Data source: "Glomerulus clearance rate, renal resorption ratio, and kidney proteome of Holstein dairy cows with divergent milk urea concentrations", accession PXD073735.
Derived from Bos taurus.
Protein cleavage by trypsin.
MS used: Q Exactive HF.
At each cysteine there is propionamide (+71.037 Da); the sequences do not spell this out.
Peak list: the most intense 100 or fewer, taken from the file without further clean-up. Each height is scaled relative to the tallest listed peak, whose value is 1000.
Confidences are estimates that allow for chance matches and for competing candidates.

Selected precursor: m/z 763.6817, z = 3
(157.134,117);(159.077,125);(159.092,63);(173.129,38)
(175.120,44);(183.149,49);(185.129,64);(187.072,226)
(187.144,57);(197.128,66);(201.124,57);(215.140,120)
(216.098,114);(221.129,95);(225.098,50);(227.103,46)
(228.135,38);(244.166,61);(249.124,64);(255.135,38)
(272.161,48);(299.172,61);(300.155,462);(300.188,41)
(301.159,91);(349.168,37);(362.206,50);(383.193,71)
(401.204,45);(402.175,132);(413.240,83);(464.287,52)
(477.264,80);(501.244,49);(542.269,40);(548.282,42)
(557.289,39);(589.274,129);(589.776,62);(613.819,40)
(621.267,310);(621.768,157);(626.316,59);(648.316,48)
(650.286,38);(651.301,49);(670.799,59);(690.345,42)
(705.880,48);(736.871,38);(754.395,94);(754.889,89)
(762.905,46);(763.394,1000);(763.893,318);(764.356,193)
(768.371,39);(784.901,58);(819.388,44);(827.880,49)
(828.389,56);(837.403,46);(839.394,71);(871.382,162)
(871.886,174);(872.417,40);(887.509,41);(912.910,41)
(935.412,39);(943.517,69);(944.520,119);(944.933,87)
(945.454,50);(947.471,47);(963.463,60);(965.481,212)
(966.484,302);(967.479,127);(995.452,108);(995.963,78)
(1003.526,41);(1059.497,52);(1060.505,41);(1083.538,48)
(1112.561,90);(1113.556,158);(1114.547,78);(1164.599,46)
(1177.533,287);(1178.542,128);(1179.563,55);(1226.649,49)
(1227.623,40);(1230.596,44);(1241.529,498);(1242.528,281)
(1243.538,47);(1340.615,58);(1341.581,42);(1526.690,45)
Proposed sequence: GEITFSQWVPFM(+15.99)EEDCRK
Reliability: 0.99
Mods: oxidation on M12
Formula: C101H149N25O32S2
Monoisotopic mass: 2288.0242 Da
Error: -0.4 ppm
Explained intensity: 41%
Backbone bonds with an ion: 9 of 17
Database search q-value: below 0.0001
Protein's organism: Bos taurus
Measured neutral mass: 2288.023 Da
Stretches of unproven order: G1-E2, P10-D15, C16-K18
What each peak is:
y3 477.26
y9 1241.53
y9^2+ 621.27
y10 1340.62
y10^2+ 670.80
y11 1526.69
y12^2+ 827.88
y13^2+ 871.38
y14^2+ 944.93
y15^2+ 995.45
b2 187.07
b3 300.16
b4 401.20
b5 548.28
y9-CH4SO 1177.53
y9-CH4SO^2+ 589.27
y13-CH4SO^2+ 839.39
b4-H2O 383.19
a2 159.08
a3 272.16
internal SQWV 501.24
imm(W) 159.09
b3 isotope 301.16
y9-CH4SO^2+ isotope 589.78
y9^2+ isotope 621.77
y12^2+ isotope 828.39
y13^2+ isotope 871.89
y9-CH4SO isotope 1178.54
y9 isotope 1242.53
y9 2nd isotope 1243.54